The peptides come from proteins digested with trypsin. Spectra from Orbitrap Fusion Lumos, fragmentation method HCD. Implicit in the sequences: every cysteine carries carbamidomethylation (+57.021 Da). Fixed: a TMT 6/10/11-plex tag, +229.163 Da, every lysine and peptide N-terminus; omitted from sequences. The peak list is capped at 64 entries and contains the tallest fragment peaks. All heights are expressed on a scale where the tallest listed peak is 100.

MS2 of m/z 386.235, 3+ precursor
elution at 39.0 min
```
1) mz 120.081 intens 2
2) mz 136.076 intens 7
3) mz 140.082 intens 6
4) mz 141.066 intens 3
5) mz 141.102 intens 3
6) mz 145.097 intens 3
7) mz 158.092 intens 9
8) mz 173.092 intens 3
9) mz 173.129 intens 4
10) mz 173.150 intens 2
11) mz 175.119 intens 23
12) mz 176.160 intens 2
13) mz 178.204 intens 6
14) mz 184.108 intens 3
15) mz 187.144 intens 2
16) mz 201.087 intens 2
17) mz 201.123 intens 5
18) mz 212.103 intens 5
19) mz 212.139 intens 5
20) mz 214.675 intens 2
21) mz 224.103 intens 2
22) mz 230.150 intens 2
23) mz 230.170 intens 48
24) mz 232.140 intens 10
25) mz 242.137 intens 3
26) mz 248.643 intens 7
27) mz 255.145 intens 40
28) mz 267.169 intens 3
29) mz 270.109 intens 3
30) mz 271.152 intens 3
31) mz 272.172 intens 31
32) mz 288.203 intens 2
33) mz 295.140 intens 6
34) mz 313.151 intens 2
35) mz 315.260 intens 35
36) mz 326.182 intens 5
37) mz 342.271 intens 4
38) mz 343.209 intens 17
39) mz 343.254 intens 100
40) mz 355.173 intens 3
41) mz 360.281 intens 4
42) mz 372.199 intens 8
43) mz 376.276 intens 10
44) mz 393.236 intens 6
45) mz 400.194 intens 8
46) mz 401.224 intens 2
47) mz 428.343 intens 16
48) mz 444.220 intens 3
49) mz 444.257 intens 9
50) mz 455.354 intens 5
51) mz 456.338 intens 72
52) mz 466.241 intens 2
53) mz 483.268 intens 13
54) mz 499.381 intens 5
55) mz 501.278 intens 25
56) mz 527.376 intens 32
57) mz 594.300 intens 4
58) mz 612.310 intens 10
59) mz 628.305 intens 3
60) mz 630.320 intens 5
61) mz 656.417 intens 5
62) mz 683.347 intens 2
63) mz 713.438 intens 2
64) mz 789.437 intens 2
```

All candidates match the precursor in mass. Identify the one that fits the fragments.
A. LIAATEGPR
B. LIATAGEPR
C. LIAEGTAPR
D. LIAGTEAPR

Which one? C, LIAEGTAPR.

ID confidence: 99%
Matched peaks:
- 343.254: b1
- 456.338: b2
- 230.170: tag ion
- 255.145: y2-NH3
- 315.260: a1
- 527.376: b3
- 272.172: y2
- 501.278: y5
- 175.119: y1
- 343.209: y3
- 428.343: a2
- 483.268: y5-H2O
- 612.310: y6-H2O
- 158.092: y1-NH3
- 444.257: y4
- 499.381: a3
- 656.417: b4
- 630.320: y6
- 326.182: y3-NH3
- 145.097: int TA-CO
- 173.092: int TA
- 242.137: y5-H2O 2+
- 713.438: b5
- 201.087: int AE
- 683.347: y7-H2O